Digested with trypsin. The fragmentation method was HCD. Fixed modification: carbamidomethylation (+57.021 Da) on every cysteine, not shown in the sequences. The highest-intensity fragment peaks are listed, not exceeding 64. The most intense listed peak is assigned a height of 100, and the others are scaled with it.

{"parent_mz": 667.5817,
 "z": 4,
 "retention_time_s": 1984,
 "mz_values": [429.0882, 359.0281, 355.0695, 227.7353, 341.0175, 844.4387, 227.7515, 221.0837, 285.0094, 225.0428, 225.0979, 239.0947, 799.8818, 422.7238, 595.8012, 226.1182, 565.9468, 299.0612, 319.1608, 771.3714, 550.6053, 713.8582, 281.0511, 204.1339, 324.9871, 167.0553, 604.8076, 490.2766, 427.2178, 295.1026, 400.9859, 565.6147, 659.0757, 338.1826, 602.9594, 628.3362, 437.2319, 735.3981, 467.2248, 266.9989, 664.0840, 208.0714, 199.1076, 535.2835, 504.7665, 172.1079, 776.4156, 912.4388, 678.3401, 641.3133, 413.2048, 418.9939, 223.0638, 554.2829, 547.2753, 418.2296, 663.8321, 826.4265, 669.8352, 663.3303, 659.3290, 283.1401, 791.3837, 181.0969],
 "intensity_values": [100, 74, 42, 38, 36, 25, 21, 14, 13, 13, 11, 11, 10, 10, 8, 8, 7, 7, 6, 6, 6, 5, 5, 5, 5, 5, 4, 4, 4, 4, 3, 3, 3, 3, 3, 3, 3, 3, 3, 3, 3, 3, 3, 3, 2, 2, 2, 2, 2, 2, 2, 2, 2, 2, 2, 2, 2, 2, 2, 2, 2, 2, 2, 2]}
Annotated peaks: 204.1339 -> y_2 | 319.1608 -> y_3 | 418.2296 -> y_4 | 547.2753 -> y_5 | 844.4387 -> y_8 | 422.7238 -> y_8^2 | 535.2835 -> y_10^2 | 225.0979 -> b_2 | 338.1826 -> b_3 | 467.2248 -> b_4 | 437.2319 -> b_8^2 | 554.2829 -> b_10^2 | 604.8076 -> b_11^2 | 678.3401 -> b_12^2 | 713.8582 -> b_13^2 | 771.3714 -> b_14^2 | 799.8818 -> b_15^2 | 565.9468 -> b_16^3 | 912.4388 -> b_17^2 | 826.4265 -> y_8-H2O | 595.8012 -> b_11-H2O^2 | 663.3303 -> precursor-NH3^4 | 283.1401 -> int. GPQ | 427.2178 -> int. PTVE | 641.3133 -> int. PTVEVN[Deamidated]
First choice: SHIEVIHGYATFADGPQPTVEVN[Deamidated]GK 0.99
Molecular formula: C119H179N31O39; Monoisotopic mass: 2666.2976 Da; Intensity explained: 23%; Order taken from the database: S1-H2, V5-G8, Y9-A10, P18-V20, G24-K25